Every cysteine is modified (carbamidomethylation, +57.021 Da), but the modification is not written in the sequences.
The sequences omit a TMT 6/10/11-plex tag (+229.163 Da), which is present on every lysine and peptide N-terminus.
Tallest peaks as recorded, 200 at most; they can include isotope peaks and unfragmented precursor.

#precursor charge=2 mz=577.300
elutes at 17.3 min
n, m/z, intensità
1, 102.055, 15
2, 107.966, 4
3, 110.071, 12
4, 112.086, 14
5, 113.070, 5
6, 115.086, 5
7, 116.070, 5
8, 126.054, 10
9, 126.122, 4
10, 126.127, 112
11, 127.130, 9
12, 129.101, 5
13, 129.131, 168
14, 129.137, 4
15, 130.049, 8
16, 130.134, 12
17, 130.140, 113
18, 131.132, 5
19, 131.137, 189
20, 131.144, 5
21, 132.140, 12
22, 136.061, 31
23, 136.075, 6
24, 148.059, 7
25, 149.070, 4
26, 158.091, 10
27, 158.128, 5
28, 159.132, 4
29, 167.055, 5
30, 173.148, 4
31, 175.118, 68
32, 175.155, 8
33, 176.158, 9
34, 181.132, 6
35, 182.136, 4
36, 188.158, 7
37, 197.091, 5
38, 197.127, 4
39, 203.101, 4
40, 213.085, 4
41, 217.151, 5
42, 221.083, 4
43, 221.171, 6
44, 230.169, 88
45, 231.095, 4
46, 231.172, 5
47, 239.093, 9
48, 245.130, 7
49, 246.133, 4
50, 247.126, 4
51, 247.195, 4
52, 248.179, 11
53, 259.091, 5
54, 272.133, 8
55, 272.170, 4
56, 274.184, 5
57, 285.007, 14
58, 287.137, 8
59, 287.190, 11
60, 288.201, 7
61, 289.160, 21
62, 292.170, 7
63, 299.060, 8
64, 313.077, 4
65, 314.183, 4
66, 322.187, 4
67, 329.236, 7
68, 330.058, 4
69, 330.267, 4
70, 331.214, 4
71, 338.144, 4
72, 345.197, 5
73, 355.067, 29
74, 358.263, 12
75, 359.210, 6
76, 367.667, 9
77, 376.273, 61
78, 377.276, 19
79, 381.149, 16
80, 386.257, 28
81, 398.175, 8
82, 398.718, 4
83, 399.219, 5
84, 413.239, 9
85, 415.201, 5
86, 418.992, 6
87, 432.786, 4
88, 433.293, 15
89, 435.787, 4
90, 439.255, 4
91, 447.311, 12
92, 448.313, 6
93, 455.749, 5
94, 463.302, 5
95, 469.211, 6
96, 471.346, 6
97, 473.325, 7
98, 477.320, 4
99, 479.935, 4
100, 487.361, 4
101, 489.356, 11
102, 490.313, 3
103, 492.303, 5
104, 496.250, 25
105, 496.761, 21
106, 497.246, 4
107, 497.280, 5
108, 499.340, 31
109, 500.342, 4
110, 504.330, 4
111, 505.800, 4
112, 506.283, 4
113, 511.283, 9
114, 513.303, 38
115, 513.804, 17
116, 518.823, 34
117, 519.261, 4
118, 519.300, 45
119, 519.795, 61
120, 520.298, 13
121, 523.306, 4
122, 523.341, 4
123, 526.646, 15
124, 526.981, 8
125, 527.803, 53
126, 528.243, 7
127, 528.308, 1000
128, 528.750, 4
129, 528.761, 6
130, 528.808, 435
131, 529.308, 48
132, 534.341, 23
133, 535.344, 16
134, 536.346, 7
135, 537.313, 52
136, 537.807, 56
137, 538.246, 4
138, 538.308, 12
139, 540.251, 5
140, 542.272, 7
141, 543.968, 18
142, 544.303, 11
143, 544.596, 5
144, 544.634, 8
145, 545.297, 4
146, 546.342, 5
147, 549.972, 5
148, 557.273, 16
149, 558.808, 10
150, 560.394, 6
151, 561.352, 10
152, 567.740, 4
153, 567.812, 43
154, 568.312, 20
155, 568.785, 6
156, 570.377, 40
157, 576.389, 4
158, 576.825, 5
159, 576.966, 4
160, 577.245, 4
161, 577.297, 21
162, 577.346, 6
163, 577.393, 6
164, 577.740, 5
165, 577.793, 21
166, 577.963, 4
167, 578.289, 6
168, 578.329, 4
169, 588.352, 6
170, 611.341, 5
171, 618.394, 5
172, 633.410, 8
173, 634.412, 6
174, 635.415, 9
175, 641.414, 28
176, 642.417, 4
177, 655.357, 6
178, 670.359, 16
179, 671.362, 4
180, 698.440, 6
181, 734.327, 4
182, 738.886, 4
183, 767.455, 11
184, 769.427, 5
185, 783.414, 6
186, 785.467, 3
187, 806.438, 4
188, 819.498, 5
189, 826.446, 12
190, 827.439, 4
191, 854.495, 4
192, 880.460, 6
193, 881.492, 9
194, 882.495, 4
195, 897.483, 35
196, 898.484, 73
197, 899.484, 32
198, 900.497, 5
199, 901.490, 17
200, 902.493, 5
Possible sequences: {"GVIAAGS(+79.97)NR": "99%"}
Elemental formula: C42[13C]4H82N14[15N]O17P
Calculated mass: 1152.5855 Da
Bond coverage: 8 of 8
Protein match: Phosphoglucomutase (CA_C2337, Q97GM9)
Organism: Clostridium acetobutylicum
Identified fragments: imm R-NH3 = 112.086, reporter ion = 126.122, reporter ion = 126.127, reporter ion = 127.130, reporter ion = 129.131, reporter ion = 129.137, reporter ion = 130.134, reporter ion = 130.140, reporter ion = 131.132, reporter ion = 131.137, reporter ion = 131.144, reporter ion M+1 = 132.140, y1-NH3 = 158.091, y1 = 175.118, whole tag = 230.169, whole tag M+1 = 231.172, y2-NH3 = 272.133, b1 = 287.190, y2 = 289.160, a2 = 358.263, b2 = 386.257, y4-H3PO4 = 415.201, a3 = 471.346, b3 = 499.340, b3 M+1 = 500.342, prec-H3PO4++ = 528.308, prec-H3PO4++ M+1 = 528.808, prec-H3PO4++ M+2 = 529.308, y6-H3PO4 = 557.273, prec-NH3++ = 568.785, b4 = 570.377, prec++ = 577.297, b5 = 641.414, b5 M+1 = 642.417, y7-H3PO4 = 670.359, y7-H3PO4 M+1 = 671.362, b6 = 698.440, b7-H3PO4 = 767.455, y8-H3PO4 = 769.427, b8-H3PO4 = 881.492, b8-H3PO4 M+1 = 882.495

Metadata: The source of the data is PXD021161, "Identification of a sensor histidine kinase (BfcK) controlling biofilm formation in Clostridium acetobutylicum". Sample source (organism): Clostridium acetobutylicum. Sample details: medium: P2 fermentation medium. Proteolysis was carried out with trypsin. Instrument: Q Exactive (fragmentation by HCD).